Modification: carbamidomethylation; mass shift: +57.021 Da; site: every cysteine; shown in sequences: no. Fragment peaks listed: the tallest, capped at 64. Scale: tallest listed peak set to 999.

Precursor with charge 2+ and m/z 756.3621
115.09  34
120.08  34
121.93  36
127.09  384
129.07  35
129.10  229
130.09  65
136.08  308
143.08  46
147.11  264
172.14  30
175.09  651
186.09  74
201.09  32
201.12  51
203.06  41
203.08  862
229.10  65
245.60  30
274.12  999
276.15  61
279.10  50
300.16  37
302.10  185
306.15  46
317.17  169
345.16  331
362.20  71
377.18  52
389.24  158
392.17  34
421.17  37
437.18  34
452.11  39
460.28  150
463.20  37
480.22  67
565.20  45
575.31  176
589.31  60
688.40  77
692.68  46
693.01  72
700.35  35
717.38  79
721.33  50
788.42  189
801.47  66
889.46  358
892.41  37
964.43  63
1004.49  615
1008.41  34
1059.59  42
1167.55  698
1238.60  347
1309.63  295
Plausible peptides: {"AMAAYDTAQEALEK": "90%"}
Modifications: none
Calculated monoisotopic mass: 1510.6974 Da
Precursor error: +8.1 ppm
Backbone bonds with an ion: 12 of 13
Neutral mass: 1510.710 Da
Annotation: y1+ = 147.11 | y2+ = 276.15 | y3+ = 389.24 | y4+ = 460.28 | y5+ = 589.31 | y6+ = 717.38 | y7+ = 788.42 | y8+ = 889.46 | y9+ = 1004.49 | y10+ = 1167.55 | y11+ = 1238.60 | y12+ = 1309.63 | b2+ = 203.08 | b3+ = 274.12 | b4+ = 345.16 | y1-H2O+ = 129.10 | y1-NH3+ = 130.09 | y6-NH3+ = 700.35 | a2+ = 175.09 | a4+ = 317.17 | int. AA-CO = 115.09 | int. AA = 143.08 | int. EA = 201.09 | int. YD = 279.10 | int. AAY = 306.15 | int. AAYD = 421.17 | int. MAAY = 437.18 | Imm-Y = 136.08

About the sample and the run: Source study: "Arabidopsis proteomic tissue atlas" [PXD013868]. Sample source (organism): Arabidopsis thaliana. Recorded for this sample: strain: Columbia-0; genotype: wild type. enzyme=trypsin. The instrument in this experiment was Q Exactive HF; ions were fragmented by HCD.